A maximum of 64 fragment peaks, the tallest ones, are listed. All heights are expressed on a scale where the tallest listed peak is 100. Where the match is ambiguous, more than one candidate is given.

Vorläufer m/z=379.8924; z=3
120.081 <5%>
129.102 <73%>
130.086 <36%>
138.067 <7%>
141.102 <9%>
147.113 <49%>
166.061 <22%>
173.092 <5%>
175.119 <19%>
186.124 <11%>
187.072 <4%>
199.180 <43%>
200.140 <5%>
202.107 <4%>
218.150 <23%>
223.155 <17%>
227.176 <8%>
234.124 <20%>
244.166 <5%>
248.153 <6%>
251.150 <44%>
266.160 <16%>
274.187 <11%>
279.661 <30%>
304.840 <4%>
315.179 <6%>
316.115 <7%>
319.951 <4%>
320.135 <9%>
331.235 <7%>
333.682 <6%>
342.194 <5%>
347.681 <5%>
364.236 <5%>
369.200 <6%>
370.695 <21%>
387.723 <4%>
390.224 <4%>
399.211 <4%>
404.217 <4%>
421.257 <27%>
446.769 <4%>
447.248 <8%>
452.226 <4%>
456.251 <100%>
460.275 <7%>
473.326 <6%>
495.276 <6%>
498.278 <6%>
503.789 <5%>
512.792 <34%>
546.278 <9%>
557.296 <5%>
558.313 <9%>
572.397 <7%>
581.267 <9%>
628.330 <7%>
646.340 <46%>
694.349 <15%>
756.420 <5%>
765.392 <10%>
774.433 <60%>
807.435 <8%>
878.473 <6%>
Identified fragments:
147.113,y1
218.150,y2
331.235,y3
460.275,y4
646.340,y6
774.433,y7
387.723,y7²⁺
456.251,y8²⁺
512.792,y9²⁺
227.176,b2
364.236,b3
807.435,b7
404.217,b7²⁺
129.102,y1-H2O
130.086,y1-NH3
200.140,y2-H2O
628.330,y6-H2O
756.420,y7-H2O
447.248,y8-H2O²⁺
503.789,y9-H2O²⁺
199.180,a2
186.124,KG internal
187.072,GE internal
223.155,LH-CO internal
251.150,LH internal
266.160,HK internal
316.115,GEE internal
452.226,HKGE internal
Possible sequences:
  ILHKGEELAK (prob. 99%)
Formula: C51H88N14O15
Monoisotopic mass: 1136.6554 Da
Mass error: +0.0 ppm
Bond coverage: 8 of 9
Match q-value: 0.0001

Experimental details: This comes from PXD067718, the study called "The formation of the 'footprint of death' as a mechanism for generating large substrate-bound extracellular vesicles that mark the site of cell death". Sample origin: Homo sapiens. Digestion protease: trypsin. The measurements used Orbitrap Eclipse as the mass spectrometer and HCD for fragmentation.